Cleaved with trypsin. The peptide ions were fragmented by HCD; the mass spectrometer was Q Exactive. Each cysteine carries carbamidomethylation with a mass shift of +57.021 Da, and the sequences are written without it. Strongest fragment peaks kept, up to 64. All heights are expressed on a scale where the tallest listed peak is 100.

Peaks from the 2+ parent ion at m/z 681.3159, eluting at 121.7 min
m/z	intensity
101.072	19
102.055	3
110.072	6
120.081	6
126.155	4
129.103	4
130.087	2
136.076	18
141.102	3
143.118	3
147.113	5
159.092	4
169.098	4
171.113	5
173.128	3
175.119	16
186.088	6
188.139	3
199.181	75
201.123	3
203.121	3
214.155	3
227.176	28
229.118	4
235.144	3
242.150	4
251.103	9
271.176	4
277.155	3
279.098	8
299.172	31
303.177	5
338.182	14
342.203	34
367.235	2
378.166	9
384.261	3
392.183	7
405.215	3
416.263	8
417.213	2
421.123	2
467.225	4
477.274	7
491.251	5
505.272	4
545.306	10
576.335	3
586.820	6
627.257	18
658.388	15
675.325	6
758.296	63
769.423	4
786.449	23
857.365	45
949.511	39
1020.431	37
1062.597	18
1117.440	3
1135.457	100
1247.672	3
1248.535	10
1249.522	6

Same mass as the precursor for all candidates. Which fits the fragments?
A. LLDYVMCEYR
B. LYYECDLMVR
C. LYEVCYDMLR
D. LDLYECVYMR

A fits best. Matches (b and y ions) = 12 for A, 3 for B, 5 for C and 7 for D.

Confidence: very strong
Fragment matches: y1 175.119 | y2 338.182 | y3 467.225 | y4 627.257 | y5 758.296 | y6 857.365 | y7 1020.431 | y8 1135.457 | y9 1248.535 | b2 227.176 | b3 342.203 | b4 505.272 | y8-18 1117.440 | a2 199.181 | a4 477.274 | internal-LD-28 201.123 | internal-LD 229.118 | internal-DY-28 251.103 | internal-DY 279.098 | internal-DYV 378.166 | internal-LDY 392.183 | internal-MCE 421.123 | internal-LDYV 491.251 | immonium E 102.055 | immonium Y 136.076